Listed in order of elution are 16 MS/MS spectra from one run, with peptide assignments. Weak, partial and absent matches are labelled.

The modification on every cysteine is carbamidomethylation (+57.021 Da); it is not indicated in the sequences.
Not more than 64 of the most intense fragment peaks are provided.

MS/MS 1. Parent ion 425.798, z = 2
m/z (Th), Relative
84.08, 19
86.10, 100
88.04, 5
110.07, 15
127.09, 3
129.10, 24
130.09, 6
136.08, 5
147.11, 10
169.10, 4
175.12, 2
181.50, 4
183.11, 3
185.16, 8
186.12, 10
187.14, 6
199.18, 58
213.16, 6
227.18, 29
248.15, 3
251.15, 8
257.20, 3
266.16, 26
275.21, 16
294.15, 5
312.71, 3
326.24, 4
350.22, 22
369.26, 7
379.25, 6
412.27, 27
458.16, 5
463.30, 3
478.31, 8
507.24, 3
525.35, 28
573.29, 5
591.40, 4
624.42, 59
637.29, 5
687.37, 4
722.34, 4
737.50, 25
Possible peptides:
- LLVIHKK, probability 0.90
Fragment matches: 84.08: imm(K-NH3), 86.10: imm(L/I), 110.07: imm(H), 129.10: y1-H2O, 130.09: y1-NH3, 147.11: y1, 185.16: internal LV-CO, 199.18: a2, 213.16: internal LV, 227.18: b2, 251.15: internal IH, 257.20: y2-H2O, 266.16: internal HK, 275.21: y2, 312.71: y5^2+, 326.24: b3, 350.22: internal VIH, 369.26: y6^2+, 379.25: internal IHK, 412.27: y3, 463.30: internal LVIH, 478.31: internal VIHK, 525.35: y4, 624.42: y5, 737.50: y6

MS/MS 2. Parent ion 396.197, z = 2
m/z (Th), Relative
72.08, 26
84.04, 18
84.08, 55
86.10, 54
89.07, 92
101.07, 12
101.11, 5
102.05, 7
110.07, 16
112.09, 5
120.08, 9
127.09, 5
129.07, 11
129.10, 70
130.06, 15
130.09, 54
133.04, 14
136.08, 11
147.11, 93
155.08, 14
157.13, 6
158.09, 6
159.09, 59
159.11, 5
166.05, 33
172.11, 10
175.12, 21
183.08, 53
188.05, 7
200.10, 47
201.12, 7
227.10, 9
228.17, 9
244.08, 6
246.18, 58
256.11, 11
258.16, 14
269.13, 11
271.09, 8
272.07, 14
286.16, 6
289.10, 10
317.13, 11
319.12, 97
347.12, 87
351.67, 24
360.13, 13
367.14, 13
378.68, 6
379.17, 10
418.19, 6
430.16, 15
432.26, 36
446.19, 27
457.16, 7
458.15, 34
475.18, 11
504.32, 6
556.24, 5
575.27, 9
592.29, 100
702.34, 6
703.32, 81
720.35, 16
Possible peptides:
- AQCIGSR, probability 0.65
Fragment matches: 84.04: imm(Q-NH3), 86.10: imm(L/I), 101.07: imm(Q), 112.09: imm(R-NH3), 133.04: imm(C(cam)), 158.09: y1-NH3, 172.11: a2, 175.12: y1, 183.08: b2-NH3, 200.10: b2, 351.67: y6-H2O^2+, 360.13: b3, 432.26: y4, 575.27: y5-NH3, 592.29: y5, 702.34: y6-H2O, 703.32: y6-NH3, 720.35: y6

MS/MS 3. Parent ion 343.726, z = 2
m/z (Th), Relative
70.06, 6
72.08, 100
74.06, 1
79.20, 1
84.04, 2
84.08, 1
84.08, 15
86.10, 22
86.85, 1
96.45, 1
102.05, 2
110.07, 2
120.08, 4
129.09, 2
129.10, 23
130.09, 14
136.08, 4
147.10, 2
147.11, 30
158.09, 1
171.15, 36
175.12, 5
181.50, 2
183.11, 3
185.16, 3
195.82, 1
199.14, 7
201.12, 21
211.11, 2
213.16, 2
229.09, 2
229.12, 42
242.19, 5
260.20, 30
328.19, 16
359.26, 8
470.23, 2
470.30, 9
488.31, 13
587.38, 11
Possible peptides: not identified

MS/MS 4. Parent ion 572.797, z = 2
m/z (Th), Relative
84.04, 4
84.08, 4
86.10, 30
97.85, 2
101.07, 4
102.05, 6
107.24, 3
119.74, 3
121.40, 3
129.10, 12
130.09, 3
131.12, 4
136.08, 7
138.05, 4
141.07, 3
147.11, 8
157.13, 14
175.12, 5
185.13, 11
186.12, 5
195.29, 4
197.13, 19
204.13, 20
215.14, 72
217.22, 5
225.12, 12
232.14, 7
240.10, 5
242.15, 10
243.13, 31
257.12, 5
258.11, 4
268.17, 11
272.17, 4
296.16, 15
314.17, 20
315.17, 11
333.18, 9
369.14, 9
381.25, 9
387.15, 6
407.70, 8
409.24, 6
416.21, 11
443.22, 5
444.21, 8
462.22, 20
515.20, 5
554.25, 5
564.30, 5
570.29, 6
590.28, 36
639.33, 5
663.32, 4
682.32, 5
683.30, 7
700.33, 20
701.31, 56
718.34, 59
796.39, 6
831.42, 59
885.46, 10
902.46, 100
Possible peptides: not identified

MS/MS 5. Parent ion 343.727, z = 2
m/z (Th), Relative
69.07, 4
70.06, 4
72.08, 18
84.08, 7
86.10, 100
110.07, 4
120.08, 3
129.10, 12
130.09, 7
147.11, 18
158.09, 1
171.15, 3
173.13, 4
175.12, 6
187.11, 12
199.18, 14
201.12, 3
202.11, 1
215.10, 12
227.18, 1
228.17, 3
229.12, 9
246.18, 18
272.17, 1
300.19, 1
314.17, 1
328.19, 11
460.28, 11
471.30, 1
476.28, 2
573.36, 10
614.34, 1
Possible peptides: no reliable match

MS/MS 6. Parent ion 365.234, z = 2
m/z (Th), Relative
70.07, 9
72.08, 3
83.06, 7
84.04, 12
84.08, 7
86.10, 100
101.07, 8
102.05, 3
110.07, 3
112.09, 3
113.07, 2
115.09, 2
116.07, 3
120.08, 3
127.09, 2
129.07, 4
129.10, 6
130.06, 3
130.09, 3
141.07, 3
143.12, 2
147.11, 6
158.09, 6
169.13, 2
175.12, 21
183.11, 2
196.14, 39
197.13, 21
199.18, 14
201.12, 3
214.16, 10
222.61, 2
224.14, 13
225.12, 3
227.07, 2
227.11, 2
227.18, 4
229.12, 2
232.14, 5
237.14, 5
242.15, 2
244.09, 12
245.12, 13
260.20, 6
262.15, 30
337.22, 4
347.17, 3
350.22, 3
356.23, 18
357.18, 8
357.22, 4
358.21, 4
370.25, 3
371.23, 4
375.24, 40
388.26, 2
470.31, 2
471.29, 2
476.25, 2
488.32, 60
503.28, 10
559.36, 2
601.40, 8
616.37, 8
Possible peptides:
- LGANKVK, probability 0.45
Fragment matches: 72.08: imm(V), 84.08: imm(K-NH3), 86.10: imm(L/I), 129.10: y1-H2O, 130.09: y1-NH3, 143.12: a2, 147.11: y1, 214.16: a3, 224.14: b3-H2O, 242.15: b3, 356.23: precursor-H2O^2+, 470.31: y4-H2O, 471.29: y4-NH3, 488.32: y4, 559.36: y5

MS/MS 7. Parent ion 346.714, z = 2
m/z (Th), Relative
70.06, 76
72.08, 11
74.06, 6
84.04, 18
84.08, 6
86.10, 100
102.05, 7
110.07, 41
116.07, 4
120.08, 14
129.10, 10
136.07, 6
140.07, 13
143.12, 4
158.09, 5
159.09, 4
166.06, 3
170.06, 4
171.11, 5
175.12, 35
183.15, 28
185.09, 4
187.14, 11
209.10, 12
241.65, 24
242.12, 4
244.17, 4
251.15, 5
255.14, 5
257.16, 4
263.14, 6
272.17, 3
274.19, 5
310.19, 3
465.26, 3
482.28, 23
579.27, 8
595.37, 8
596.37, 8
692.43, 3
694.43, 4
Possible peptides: no reliable match

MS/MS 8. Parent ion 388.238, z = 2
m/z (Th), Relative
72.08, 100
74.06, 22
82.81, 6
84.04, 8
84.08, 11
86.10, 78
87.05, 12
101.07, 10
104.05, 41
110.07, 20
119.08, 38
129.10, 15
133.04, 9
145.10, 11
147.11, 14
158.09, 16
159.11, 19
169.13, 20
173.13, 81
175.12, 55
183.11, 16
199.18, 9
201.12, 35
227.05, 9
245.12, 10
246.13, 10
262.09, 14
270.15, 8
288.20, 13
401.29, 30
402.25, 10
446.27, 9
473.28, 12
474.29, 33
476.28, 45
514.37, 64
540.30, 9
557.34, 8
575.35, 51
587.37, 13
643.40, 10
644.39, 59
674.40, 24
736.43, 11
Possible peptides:
- SLVTLSR, probability 0.50
- SLSSLLR, probability 0.10
Another sequence also explains some of the peaks.
Fragment matches (first sequence): 72.08: imm(V), 74.06: imm(T), 86.10: imm(L/I), 158.09: y1-NH3, 173.13: a2, 175.12: y1, 183.11: b2-H2O, 201.12: b2, 245.12: y2-NH3, 476.28: y4, 557.34: y5-H2O, 575.35: y5

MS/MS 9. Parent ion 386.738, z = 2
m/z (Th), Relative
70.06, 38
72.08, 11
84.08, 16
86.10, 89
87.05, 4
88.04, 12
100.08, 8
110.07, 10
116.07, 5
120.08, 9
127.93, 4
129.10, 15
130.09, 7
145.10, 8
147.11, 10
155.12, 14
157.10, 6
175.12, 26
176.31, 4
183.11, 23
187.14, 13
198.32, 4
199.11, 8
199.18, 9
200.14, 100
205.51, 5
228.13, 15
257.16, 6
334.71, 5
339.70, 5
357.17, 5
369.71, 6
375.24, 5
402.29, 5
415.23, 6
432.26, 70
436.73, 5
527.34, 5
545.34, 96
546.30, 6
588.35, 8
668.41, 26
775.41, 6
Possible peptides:
- NLLGTVR, probability 0.65
Fragment matches: 72.08: imm(V), 86.10: imm(L/I), 87.05: a1, 175.12: y1, 200.14: a2, 228.13: b2, 257.16: y2-NH3, 375.24: y3, 415.23: y4-NH3, 432.26: y4, 527.34: y5-H2O, 545.34: y5

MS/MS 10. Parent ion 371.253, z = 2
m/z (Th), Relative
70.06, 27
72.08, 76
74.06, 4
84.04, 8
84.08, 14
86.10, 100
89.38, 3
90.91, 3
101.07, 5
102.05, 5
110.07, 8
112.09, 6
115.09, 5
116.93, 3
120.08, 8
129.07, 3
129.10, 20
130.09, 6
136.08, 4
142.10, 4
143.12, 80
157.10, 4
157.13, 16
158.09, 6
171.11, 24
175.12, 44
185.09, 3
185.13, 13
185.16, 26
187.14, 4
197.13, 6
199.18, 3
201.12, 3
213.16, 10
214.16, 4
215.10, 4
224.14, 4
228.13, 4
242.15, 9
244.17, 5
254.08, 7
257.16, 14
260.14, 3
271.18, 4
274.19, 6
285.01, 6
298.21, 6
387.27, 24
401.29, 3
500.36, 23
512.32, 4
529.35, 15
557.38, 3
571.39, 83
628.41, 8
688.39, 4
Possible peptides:
- AVAILVR, probability 0.80
Fragment matches: 72.08: imm(V), 86.10: imm(L/I), 112.09: imm(R-NH3), 143.12: a2, 157.13: internal AI-CO, 158.09: y1-NH3, 171.11: b2, 175.12: y1, 185.13: internal AI, 185.16: internal LV-CO, 213.16: internal LV, 214.16: a3, 224.14: b3-H2O, 242.15: b3, 257.16: y2-NH3, 274.19: y2, 298.21: internal AIL, 387.27: y3, 500.36: y4, 571.39: y5

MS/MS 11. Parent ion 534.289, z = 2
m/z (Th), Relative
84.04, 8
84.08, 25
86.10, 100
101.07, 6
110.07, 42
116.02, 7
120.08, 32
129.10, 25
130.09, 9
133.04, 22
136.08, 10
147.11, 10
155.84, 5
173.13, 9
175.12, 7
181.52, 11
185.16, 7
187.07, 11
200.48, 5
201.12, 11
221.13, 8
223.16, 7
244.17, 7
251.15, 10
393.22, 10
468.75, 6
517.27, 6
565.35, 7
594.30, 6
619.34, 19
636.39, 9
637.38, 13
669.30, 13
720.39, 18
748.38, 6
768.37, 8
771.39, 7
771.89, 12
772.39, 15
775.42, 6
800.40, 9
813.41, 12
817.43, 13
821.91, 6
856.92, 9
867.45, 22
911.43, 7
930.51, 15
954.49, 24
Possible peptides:
- ISFTGSTAVGK, probability 0.85
Fragment matches: 84.08: imm(K-NH3), 86.10: imm(L/I), 120.08: imm(F), 129.10: y1-H2O, 130.09: y1-NH3, 147.11: y1, 173.13: a2, 201.12: b2, 468.75: y10-H2O^2+, 619.34: y7, 720.39: y8, 867.45: y9, 954.49: y10

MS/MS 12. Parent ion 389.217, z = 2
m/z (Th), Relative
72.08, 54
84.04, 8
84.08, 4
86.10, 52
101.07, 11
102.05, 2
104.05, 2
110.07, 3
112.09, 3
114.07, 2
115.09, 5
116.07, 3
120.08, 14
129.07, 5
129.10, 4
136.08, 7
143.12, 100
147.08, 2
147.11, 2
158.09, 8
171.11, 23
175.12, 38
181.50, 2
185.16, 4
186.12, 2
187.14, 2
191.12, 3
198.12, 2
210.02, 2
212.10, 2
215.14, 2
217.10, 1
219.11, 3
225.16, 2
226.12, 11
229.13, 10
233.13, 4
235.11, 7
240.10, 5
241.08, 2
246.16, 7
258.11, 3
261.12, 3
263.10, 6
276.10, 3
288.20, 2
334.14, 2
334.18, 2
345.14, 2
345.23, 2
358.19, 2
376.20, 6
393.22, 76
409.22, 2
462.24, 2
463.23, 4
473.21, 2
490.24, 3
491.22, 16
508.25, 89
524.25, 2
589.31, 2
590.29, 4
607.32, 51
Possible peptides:
- GLVDFAR, probability 0.90
Fragment matches: 72.08: imm(V), 86.10: imm(L/I), 112.09: imm(R-NH3), 120.08: imm(F), 143.12: a2, 158.09: y1-NH3, 171.11: b2, 175.12: y1, 191.12: internal FA-CO, 219.11: internal FA, 229.13: y2-NH3, 235.11: internal DF-CO, 246.16: y2, 263.10: internal DF, 334.14: internal DFA, 376.20: y3-NH3, 393.22: y3, 490.24: y4-H2O, 491.22: y4-NH3, 508.25: y4, 589.31: y5-H2O, 590.29: y5-NH3, 607.32: y5

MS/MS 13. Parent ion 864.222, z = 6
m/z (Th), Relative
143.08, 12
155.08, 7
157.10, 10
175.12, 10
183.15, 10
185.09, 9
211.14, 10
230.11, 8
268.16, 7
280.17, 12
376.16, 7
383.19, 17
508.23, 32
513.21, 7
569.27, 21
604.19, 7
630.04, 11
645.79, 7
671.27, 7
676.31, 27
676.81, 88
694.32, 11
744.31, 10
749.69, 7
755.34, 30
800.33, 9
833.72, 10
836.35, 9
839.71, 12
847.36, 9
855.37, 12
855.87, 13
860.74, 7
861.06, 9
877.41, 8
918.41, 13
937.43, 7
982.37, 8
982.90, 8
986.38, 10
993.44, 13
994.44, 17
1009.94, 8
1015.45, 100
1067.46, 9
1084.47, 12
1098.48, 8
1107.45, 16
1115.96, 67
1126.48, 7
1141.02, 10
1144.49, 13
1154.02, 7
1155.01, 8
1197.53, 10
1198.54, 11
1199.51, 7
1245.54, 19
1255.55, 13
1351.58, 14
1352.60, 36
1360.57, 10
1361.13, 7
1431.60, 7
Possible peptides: unidentified

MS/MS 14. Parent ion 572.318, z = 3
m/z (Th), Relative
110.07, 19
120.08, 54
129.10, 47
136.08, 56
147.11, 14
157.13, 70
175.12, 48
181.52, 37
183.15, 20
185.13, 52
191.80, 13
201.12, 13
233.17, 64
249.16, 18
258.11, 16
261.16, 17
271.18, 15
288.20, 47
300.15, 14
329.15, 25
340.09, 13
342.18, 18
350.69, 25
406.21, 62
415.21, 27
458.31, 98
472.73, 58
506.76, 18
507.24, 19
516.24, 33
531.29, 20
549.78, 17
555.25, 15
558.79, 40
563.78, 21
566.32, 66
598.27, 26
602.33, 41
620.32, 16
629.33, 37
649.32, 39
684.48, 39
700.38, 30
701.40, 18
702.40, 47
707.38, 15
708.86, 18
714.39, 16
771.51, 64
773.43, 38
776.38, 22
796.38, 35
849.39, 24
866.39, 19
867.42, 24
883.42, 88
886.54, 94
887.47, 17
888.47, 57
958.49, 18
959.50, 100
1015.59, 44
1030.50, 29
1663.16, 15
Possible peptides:
- LAM[Oxidation]REVEAGRQAVLR, probability 0.30
Fragment matches: 157.13: a2, 175.12: y1, 185.13: b2, 258.11: internal EAG, 271.18: y2-NH3, 288.20: y2, 300.15: b5-H2O^2+, 458.31: y4, 566.32: precursor-H2O^3+, 620.32: b11-H2O^2+, 629.33: b11^2+, 714.39: b13^2+
Probably co-isolated: ALADAVAAGDLR (2+, m/z 571.81): 531.29: y5, 602.33: y6, 701.40: y7, 958.49: y10

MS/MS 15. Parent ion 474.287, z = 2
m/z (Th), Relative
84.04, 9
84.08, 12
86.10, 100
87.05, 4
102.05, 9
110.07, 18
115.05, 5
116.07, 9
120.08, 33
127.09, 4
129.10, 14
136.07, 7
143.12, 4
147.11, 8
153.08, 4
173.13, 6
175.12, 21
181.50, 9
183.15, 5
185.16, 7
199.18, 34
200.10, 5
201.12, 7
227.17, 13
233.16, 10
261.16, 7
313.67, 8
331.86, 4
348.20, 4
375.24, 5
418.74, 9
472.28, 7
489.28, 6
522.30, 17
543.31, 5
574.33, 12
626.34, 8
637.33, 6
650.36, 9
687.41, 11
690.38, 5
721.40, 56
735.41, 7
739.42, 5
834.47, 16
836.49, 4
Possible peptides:
- LLAQFTVR, probability 0.95
Fragment matches: 84.04: imm(Q-NH3), 86.10: imm(L/I), 120.08: imm(F), 173.13: internal TV-CO, 175.12: y1, 199.18: a2, 200.10: internal AQ, 201.12: internal TV, 227.17: b2, 375.24: y3, 522.30: y4, 650.36: y5, 721.40: y6

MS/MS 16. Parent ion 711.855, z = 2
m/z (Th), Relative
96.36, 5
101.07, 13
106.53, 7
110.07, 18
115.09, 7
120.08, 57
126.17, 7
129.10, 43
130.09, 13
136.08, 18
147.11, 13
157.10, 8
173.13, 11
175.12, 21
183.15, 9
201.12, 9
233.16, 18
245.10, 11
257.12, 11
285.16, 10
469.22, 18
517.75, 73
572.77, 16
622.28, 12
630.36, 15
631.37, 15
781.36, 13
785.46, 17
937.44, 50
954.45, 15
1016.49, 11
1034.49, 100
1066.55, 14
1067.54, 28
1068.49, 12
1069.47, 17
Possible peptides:
- FLQPPAFDSSASR, probability 0.75
Fragment matches: 101.07: imm(Q), 120.08: imm(F), 175.12: y1, 233.16: a2, 469.22: y9^2+, 517.75: y10^2+, 572.77: y11-H2O^2+, 622.28: y6, 937.44: y9, 1034.49: y10

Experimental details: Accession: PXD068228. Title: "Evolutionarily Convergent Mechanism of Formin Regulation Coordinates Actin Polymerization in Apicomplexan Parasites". The sample derives from Toxoplasma gondii ME49. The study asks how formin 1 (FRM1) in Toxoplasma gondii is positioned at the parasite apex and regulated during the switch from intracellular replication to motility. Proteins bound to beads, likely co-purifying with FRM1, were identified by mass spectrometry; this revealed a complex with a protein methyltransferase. The sample: strain: ME49; extract: in-gel tryptic digest. Digestion protease: trypsin. Acquired on Orbitrap Eclipse.